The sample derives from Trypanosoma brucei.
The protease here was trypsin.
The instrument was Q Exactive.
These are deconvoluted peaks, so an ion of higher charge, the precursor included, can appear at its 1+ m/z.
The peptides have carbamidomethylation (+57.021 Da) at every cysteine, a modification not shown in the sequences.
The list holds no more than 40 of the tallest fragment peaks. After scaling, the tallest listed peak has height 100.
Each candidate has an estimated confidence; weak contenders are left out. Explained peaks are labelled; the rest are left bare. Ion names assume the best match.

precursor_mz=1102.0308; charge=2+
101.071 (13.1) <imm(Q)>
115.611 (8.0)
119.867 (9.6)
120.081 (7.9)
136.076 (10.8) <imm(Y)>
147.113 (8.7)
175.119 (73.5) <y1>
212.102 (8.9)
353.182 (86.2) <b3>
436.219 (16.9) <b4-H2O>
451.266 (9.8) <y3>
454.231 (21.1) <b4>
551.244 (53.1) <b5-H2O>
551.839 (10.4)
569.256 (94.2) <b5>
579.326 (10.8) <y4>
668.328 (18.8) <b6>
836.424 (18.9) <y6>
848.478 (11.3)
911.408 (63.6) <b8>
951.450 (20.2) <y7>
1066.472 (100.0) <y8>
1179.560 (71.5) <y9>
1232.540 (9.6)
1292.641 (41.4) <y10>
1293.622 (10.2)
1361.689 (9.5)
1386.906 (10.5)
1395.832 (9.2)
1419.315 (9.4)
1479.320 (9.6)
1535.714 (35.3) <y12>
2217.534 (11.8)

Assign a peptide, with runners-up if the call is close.
#1 (pyro)-QLQTDVNELLDDQEQYIR | 99%

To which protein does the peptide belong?
PSP1 C-terminal domain-containing protein (Tb10.6k15.0380, Q389Y5), residues 16 to 33.

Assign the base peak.
That peak, m/z 1066.472, is y8: the last 8 residues (DDQEQYIR), charge 1+.

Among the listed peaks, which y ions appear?
y1, y3, y4, y6, y7, y8, y9, y10 and y12.